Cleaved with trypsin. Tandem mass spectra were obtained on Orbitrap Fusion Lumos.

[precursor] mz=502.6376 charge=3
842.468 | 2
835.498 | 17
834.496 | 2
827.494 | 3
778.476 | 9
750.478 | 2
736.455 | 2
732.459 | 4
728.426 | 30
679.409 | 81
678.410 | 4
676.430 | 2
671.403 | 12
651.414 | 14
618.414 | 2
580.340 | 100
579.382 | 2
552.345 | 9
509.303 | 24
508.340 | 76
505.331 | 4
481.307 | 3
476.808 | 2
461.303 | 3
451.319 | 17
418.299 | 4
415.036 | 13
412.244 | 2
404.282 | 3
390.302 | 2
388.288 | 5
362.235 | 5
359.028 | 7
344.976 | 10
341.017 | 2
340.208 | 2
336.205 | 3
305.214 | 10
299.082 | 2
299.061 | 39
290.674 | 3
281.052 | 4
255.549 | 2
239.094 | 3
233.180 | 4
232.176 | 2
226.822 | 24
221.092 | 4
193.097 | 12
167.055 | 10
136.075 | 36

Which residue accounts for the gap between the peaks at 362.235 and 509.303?
Observed difference: 147.068. Matching residue: phenylalanine (F). Residue mass: 147.068.

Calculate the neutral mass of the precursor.
The expression (m/z − 1.00728) × 3 evaluates to 1504.891 Da.

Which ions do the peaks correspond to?
Y immonium 136.075
int. GY-CO 193.097
int. GY 221.092
intact tag 305.214
y(3)^2+ 336.205
b(1) 362.235
y(1) 451.319
a(2) 481.307
y(2) 508.340
b(2) 509.303
a(3) 552.345
b(3) 580.340
a(4) 651.414
y(3) 671.403
b(4) 679.409
y(4) 728.426
a(5) 750.478
b(5) 778.476
y(5) 827.494
b(6) 835.498

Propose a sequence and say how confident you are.
(+304.21)-GFAVVGYGK(+304.21) - 0.99

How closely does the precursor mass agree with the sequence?
Computed m/z 502.6372, giving +0.7 ppm error.

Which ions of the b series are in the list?
b1, b2, b3, b4, b5 and b6.